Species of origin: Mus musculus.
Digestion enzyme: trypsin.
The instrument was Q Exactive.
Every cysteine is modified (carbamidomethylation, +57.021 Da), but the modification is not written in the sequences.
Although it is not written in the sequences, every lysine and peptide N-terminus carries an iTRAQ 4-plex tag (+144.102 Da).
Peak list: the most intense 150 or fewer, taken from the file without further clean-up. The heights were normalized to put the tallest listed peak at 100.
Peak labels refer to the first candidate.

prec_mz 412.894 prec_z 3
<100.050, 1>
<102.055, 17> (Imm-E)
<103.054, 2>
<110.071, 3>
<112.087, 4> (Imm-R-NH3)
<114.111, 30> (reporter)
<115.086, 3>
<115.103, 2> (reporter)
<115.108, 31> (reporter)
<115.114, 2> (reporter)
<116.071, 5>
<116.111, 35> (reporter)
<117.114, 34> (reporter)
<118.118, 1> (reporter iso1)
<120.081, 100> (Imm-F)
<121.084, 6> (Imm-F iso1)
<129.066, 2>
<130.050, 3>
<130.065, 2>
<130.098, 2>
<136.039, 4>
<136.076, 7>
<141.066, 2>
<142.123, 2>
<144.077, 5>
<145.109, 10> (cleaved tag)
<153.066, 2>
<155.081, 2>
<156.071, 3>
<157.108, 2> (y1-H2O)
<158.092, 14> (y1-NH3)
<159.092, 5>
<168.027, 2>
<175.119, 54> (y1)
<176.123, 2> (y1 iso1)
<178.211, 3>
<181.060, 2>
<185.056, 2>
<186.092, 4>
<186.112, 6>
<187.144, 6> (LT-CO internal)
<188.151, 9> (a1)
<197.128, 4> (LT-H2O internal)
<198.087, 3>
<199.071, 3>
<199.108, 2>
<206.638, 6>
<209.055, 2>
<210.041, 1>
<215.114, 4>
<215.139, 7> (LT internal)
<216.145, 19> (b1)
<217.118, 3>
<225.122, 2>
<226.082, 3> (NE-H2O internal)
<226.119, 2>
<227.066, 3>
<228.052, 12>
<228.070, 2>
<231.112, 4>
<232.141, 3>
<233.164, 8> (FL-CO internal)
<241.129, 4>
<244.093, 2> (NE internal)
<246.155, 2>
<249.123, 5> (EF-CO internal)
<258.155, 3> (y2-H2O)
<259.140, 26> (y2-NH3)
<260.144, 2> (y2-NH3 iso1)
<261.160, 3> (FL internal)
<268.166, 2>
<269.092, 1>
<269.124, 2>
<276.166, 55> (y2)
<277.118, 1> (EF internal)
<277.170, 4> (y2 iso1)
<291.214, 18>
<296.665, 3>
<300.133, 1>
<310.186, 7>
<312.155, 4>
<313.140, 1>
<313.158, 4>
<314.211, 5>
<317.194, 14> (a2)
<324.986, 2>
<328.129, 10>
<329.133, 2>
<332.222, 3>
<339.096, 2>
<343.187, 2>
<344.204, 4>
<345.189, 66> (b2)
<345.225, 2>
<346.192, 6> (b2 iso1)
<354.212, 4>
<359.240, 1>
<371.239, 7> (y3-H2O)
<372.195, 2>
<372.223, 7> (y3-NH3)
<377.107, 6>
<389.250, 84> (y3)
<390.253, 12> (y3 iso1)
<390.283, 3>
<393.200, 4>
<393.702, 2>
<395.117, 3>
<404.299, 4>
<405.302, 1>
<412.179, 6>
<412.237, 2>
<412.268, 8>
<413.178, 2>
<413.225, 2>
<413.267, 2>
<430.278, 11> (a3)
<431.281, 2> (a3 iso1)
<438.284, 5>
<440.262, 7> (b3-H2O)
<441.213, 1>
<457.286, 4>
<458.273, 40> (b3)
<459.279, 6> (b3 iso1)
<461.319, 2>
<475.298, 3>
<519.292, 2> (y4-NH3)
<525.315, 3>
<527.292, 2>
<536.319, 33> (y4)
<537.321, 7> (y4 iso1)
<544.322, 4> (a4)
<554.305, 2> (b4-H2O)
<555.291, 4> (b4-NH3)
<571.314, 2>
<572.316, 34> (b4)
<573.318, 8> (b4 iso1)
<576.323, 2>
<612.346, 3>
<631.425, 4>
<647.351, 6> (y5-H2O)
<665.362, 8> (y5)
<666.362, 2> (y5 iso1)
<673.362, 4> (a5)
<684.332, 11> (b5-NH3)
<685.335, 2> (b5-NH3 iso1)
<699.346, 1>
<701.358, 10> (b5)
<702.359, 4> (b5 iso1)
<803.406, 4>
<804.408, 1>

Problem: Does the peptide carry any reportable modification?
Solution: No modification to report.

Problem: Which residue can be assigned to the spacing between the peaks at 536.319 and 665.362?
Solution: A difference of 129.043 is observed; it matches glutamate (E), residue mass 129.043.

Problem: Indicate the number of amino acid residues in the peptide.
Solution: The peptide is 9 residues long.

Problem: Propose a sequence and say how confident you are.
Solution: AELNEFLTR, probability 99%

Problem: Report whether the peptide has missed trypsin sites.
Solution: None present.